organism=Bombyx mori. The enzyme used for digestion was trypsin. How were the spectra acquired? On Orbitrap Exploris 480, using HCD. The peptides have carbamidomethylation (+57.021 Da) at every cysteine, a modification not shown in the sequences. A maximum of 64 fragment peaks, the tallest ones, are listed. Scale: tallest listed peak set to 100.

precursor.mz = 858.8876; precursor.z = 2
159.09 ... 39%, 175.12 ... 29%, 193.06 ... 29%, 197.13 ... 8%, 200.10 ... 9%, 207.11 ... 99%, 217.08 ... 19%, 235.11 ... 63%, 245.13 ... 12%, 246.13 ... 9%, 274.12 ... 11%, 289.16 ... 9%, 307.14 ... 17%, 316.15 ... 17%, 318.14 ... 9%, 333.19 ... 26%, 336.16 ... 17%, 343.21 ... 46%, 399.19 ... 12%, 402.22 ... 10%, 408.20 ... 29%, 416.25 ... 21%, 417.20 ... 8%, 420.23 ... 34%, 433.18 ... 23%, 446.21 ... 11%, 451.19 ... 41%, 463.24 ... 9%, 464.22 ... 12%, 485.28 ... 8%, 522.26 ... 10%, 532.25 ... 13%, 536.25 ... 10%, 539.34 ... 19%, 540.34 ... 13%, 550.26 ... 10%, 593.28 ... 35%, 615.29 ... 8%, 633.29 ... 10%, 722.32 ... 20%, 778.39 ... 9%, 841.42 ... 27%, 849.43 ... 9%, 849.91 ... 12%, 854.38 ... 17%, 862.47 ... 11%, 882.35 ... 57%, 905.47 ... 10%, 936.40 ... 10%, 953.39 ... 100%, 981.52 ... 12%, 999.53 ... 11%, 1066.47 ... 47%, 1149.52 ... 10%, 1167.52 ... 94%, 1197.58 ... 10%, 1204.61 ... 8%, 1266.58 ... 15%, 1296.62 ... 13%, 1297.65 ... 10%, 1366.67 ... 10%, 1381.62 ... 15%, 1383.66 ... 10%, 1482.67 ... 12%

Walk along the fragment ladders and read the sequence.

With a charge of 2+, the precursor at m/z 858.8876 amounts to 1715.761 Da as a neutral molecule.

y series read C-terminus first; origin at water plus a proton (19.018):
y2 307.14: +288.12 = a gap that fits C(+57.02) + K (order open)
y3 408.20: +101.06 = T
y4 536.25: +128.05 = Q
y5 593.28: +57.03 = G
y6 722.32: +129.04 = E
y7 882.35: +160.03 = C(+57.02)
y8 953.39: +71.04 = A
y9 1066.47: +113.08 = L/I
y10 1167.52: +101.05 = T
y11 1266.58: +99.06 = V
y12 1381.62: +115.04 = D
y13 1482.67: +101.05 = T
The gap from the last y ion to the whole peptide (MH+) is 234.10, which corresponds to a gap that fits A + Y, or F + S, or H + P (order open)

From a start of one proton (1.007), the b ions read from the N-terminal end:
b2 235.11: +234.10 = a gap that fits A + Y, or F + S, or H + P (order open)
b3 336.16: +101.05 = T
b4 451.19: +115.03 = D
b5 550.26: +99.07 = V

That gives [gap 234.10]TDVTLACEGQT[gap 288.12]; these steps do not settle the rest. L is written for L/I.

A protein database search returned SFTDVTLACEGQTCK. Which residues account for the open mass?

- SF: calculated 234.100, observed 234.10
- C(cam)K: calculated 288.126, observed 288.12
The whole peptide comes to 1715.749 Da, against 1715.761 measured.

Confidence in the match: 99%
Fragment annotation:
y2 +CK: 307.14
y3 +T: 408.20
y4 +Q: 536.25
y5 +G: 593.28
y6 +E: 722.32
y7 +C: 882.35
y8 +A: 953.39
y9 +L: 1066.47
y10 +T: 1167.52
y11 +V: 1266.58
y12 +D: 1381.62
y13 +T: 1482.67
b2 +SF: 235.11
b3 +T: 336.16
b4 +D: 451.19
b5 +V: 550.26
y10-H2O: 1149.52
b3-H2O: 318.14
b4-H2O: 433.18
b5-H2O: 532.25
b6-H2O: 633.29
a2: 207.11
a5: 522.26
int(TD): 217.08
int(TDV): 316.15
int(TDVT): 417.20
int(TLAC): 446.21